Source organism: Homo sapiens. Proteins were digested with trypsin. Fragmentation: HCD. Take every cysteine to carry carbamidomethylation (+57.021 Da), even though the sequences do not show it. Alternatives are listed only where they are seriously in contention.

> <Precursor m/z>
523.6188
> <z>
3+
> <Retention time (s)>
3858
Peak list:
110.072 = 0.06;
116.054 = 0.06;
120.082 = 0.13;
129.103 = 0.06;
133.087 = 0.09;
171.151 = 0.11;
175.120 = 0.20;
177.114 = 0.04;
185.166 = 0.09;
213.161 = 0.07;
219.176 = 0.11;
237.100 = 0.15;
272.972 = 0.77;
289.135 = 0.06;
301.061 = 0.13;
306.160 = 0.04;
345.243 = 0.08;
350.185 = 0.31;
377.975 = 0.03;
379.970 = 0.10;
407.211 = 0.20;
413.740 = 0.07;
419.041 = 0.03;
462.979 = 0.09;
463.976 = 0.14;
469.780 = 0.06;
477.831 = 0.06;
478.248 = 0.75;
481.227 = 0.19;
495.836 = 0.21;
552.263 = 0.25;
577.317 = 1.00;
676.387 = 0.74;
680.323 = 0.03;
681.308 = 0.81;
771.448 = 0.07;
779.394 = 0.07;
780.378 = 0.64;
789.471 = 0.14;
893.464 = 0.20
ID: [+42.0106]-GHLMAEVIVVATMR - 99%
Modified residues: acetylation on the N-terminus
Formula: C68H117N19O19S2
Precursor mass error: +8.3 ppm
Species: Homo sapiens
Precursor neutral mass: 1567.835 Da
Order taken from the database: G1-H2
Matched peaks: H immonium = 110.072, y1 = 175.120, int(VI-CO) = 185.166, int(VI) = 213.161, b2 = 237.100, y2-NH3 = 289.135, y2 = 306.160, b3 = 350.185, y3 = 407.211, y4 = 478.248, b4 = 481.227, b5 = 552.263, y5 = 577.317, y6 = 676.387, b6 = 681.308, b7 = 780.378, y7 = 789.471, b8 = 893.464